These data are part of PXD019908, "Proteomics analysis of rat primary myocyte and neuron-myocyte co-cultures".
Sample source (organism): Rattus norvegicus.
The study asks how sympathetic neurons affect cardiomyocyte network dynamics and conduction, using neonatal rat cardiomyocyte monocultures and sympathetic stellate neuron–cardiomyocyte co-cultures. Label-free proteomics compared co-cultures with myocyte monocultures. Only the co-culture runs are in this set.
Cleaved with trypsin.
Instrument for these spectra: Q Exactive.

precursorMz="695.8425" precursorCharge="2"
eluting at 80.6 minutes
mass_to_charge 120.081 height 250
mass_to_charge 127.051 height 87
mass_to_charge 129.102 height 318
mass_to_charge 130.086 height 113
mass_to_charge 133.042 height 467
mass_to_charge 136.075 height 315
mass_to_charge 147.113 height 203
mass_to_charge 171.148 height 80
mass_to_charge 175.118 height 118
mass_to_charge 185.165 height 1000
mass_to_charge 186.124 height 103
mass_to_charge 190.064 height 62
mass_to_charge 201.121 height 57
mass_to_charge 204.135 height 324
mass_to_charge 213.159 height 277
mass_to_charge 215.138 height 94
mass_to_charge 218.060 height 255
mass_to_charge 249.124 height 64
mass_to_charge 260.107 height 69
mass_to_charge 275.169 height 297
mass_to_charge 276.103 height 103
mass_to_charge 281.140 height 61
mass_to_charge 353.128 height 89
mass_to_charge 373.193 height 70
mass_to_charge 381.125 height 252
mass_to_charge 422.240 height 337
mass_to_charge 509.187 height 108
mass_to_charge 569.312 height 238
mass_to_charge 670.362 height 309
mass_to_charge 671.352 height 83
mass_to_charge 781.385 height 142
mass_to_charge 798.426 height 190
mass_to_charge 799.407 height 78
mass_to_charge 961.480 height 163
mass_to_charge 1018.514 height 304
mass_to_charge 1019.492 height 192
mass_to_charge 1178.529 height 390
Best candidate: LVC[Carbamidomethyl]GYQTFFAGK, probability 0.99
PTMs: carbamidomethylation on C3 | Calculated monoisotopic mass: 1389.6751 Da | Mass error: -3.3 ppm | Explained intensity: 85% | Backbone bonds with an ion: 10 of 11
Peak annotations:
120.081,F immonium
129.102,y1-H2O
130.086,y1-NH3
133.042,C(cam) immonium
136.075,Y immonium
147.113,y1
185.165,a2
186.124,y2-H2O
190.064,internal-C[Carbamidomethyl]G-CO
204.135,y2
213.159,b2
218.060,internal-C[Carbamidomethyl]G
249.124,internal-TF
260.107,internal-VC[Carbamidomethyl]
275.169,y3
373.193,b3
381.125,internal-C[Carbamidomethyl]GY
422.240,y4
569.312,y5
670.362,y6
781.385,y7-NH3
798.426,y7
961.480,y8
1018.514,y9
1178.529,y10